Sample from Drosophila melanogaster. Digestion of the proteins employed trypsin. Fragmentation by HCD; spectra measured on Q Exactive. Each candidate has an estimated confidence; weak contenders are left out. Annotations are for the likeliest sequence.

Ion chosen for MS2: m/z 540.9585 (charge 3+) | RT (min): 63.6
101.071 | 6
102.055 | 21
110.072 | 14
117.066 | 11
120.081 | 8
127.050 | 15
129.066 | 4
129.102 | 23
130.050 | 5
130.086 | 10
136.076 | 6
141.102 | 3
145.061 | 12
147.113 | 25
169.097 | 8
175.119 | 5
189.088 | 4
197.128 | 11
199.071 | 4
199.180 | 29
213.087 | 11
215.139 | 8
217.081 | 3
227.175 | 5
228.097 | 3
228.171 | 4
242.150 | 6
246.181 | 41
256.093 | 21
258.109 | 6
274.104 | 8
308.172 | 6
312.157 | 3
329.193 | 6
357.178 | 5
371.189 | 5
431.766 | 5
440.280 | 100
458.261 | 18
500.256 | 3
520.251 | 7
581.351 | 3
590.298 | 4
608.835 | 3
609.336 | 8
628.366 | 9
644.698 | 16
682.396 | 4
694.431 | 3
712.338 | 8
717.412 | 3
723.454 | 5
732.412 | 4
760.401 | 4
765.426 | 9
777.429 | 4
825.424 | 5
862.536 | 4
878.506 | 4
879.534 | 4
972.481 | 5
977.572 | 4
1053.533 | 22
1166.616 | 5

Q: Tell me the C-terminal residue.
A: K, that is, lysine.

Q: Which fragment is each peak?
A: 101.07 = immonium Q, 102.06 = immonium E, 110.07 = immonium H, 117.07 = a2, 127.05 = b2-H2O, 129.10 = y1-H2O, 130.09 = y1-NH3, 145.06 = b2, 147.11 = y1, 228.17 = y2-H2O, 246.18 = y2, 256.09 = b3-H2O, 274.10 = b3, 308.17 = internal-LHG, 312.16 = internal-PDV, 357.18 = internal-QEV, 371.19 = internal-EIQ, 458.26 = y4, 608.84 = y11-H2O++, 609.34 = y11-NH3++, 628.37 = y6, 765.43 = y7, 878.51 = y8, 977.57 = y9

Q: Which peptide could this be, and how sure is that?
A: GSEIQEVLHGLPDVK
Estimated confidence: 99%

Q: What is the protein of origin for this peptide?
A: 26S proteasome non-ATPase regulatory subunit 6 (Rpn7, Q9V3G7), residues 243 to 257.

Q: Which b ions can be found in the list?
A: b2 and b3.

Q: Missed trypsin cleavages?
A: None.

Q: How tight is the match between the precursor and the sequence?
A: Theoretical m/z 540.9579; mass error +1.1 ppm.